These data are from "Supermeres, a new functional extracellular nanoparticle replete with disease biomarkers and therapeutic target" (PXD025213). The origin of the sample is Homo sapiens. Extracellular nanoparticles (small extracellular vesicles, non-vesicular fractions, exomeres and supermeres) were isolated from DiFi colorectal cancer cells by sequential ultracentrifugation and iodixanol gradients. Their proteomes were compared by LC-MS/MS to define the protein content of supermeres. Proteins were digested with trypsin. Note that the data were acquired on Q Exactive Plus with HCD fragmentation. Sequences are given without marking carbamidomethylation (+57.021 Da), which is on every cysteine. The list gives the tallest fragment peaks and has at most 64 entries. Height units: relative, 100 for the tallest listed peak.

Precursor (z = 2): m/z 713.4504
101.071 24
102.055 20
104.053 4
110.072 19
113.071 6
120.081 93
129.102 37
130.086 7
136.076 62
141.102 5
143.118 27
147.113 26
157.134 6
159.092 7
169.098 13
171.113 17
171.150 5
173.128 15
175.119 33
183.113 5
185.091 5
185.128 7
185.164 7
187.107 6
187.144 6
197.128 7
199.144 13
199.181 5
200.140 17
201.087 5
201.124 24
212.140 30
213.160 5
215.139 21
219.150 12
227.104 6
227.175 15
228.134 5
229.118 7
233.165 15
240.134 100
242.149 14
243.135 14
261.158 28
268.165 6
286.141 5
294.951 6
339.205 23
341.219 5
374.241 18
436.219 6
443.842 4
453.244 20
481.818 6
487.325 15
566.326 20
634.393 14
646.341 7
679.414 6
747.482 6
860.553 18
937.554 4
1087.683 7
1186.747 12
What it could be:
* (+26)-VNVNLLIFLLNK (probable, 90%)
Modified residues: an acetaldehyde adduct on the N-terminus
Error: +7.5 ppm
Matched intensity: 52%
Bond coverage: 10 of 11
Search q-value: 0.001
Neutral mass: 1424.886 Da
Stretches of unproven order: V1-N2
Peaks accounted for: 240.13: b2; 120.08: imm(F); 129.10: y1-18; 212.14: a2; 261.16: y2; 147.11: y1; 339.21: b3; 453.24: b4; 566.33: b5; 374.24: y3; 860.55: y7; 200.14: int NL-28; 227.18: int LL; 487.33: y4; 634.39: y5; 1186.75: y10; 130.09: y1-17; 1087.68: y9; 436.22: b4-17; 747.48: y6; 679.41: b6; 199.18: int LL-28; 228.13: int NL; 341.22: int NLL